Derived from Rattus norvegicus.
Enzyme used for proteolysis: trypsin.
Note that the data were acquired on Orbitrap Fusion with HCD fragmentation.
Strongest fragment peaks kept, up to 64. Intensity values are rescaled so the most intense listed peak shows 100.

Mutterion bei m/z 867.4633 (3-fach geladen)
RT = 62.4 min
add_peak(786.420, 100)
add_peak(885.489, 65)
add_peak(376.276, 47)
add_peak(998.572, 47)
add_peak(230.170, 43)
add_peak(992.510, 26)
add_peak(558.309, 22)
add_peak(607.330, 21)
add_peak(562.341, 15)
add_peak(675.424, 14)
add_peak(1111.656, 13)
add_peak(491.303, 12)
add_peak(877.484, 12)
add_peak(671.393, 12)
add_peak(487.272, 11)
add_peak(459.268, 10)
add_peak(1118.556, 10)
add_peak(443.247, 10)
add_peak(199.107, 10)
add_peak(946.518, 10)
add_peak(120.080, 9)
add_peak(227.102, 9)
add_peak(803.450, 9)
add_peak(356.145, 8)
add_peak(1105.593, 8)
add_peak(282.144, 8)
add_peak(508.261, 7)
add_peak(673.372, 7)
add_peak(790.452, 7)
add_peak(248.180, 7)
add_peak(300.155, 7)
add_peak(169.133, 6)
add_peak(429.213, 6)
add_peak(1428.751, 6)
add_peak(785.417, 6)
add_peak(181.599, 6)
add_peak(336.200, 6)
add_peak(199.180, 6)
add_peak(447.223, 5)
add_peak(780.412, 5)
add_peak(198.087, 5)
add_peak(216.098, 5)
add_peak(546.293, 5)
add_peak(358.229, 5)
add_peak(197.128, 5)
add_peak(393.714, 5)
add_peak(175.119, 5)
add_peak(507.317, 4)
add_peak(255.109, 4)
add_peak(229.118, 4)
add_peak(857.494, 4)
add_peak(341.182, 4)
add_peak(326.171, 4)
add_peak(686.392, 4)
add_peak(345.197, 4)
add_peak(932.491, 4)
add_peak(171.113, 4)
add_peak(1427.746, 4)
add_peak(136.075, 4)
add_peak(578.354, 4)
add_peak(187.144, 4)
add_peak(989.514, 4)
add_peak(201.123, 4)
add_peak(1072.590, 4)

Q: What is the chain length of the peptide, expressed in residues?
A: 18 residues.

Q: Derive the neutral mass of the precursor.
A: Result 2599.368 Da; calc: (m/z − 1.00728) × 3.

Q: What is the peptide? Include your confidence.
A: (+229.16)-DYVPVEGELLFYPGETWK(+229.16), confident, 99%

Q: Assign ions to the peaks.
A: y(1) (376.276); y(6) (946.518); b(1) (345.197); b(2) (508.261); b(3) (607.330); b(5) (803.450); b(6) (932.491); b(7) (989.514); b(8) (1118.556); y(7)-H2O^2+ (546.293); imm(F) (120.080); imm(Y) (136.075); tag ion (230.170)

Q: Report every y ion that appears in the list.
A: y1 and y6.

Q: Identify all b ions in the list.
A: b1, b2, b3, b5, b6, b7 and b8.